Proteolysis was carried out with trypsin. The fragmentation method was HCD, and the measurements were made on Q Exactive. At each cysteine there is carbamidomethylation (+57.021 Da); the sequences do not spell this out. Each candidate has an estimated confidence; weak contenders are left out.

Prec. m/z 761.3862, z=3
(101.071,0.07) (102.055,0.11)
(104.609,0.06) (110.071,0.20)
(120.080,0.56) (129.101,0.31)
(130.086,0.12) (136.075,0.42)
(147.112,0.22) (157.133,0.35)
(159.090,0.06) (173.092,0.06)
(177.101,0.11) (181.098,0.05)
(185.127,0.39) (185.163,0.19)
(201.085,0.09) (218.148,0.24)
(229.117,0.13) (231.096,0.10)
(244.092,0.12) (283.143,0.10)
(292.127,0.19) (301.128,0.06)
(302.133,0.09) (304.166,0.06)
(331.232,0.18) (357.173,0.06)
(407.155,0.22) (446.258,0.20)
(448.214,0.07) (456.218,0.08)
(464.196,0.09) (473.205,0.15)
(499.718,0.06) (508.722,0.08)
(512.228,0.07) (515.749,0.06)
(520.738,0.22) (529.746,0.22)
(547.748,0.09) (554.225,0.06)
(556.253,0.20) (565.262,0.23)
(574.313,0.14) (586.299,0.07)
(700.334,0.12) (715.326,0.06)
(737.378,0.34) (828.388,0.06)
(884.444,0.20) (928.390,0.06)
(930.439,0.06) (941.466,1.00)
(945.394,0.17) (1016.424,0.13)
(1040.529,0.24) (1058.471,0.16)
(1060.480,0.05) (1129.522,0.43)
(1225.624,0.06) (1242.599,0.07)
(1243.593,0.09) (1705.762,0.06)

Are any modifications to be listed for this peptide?
No modification to report.

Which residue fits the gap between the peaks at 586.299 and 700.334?
The separation is 114.035, consistent with asparagine (N) at residue mass 114.043.

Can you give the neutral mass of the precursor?
(m/z − 1.00728) × 3 = 2281.137 Da.

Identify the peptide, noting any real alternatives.
LATYHNQTEALVGFYQDLAK - 99%

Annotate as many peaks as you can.
941.47 -> y8; 120.08 -> immonium F; 1129.52 -> b10; 136.08 -> immonium Y; 185.13 -> b2; 157.13 -> a2; 737.38 -> y6; 129.10 -> y1-H2O; 1040.53 -> y9; 218.15 -> y2; 565.26 -> b10^2; 529.75 -> b9^2; 407.16 -> int(YQD); 147.11 -> y1; 520.74 -> b9-H2O^2; 884.44 -> y7; 446.26 -> y4; 556.25 -> b10-H2O^2; 110.07 -> immonium H; 292.13 -> int(YQ); 331.23 -> y3; 1058.47 -> b9; 574.31 -> y5; 229.12 -> int(DL); 700.33 -> b6; 244.09 -> int(QD); 130.09 -> y1-NH3; 102.06 -> immonium E; 231.10 -> int(TE); 1243.59 -> b11 M+1; 201.09 -> int(EA); 302.13 -> int(TEA); 456.22 -> b8-H2O^2; 586.30 -> b5; 1242.60 -> b11; 101.07 -> immonium Q; 301.13 -> int(YH); 173.09 -> int(AT); 828.39 -> b7; 304.17 -> int(VGF); 357.17 -> int(QDL)

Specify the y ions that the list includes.
y1, y2, y3, y4, y5, y6, y7, y8 and y9.